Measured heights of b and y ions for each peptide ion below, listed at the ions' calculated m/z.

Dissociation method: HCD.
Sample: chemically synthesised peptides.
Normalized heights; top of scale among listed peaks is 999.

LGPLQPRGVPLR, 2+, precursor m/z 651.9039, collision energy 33
171.113=45 b2
175.119=999 y1
268.166=217 b3
288.203=113 y2
381.250=78 b4
385.256=174 y3
397.753=92 y7++
459.780=17 b9++
461.783=24 y8++
484.324=15 y4
509.308=86 b5
541.346=110 y5
566.851=127 y10++
595.362=152 y11++
762.462=49 b7
794.500=63 y7
918.552=158 b9
922.558=18 y8
1128.689=278 b11

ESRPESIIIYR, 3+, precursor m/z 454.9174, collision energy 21
175.119=38 y1
217.082=3 b2
226.137=65 y3++
282.679=249 y4++
300.143=2 b5++
338.182=313 y2
339.221=22 y5++
343.659=19 b6++
373.183=8 b3
382.737=3 y6++
400.201=50 b7++
451.266=999 y3
456.743=33 b8++
470.236=2 b4
495.785=5 y8++
564.350=905 y4
573.835=22 y9++
599.278=23 b5
617.351=40 y10++
677.434=41 y5
686.310=265 b6
764.466=18 y6
799.394=311 b7
893.509=3 y7
912.479=52 b8

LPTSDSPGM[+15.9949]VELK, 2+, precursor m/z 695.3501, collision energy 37
147.113=463 y1
211.144=604 b2
260.197=581 y2
312.192=154 b3
389.239=227 y3
395.212=111 y7++
399.224=29 b4
438.728=21 y8++
488.308=312 y4
514.251=116 b5
601.283=108 b6
635.343=86 y5
638.808=311 y12++
692.365=168 y6
755.357=206 b8
789.417=999 y7
876.450=612 y8
902.392=149 b9
991.477=248 y9
1078.509=640 y10
1130.503=34 b11
1179.556=580 y11
1276.609=72 y12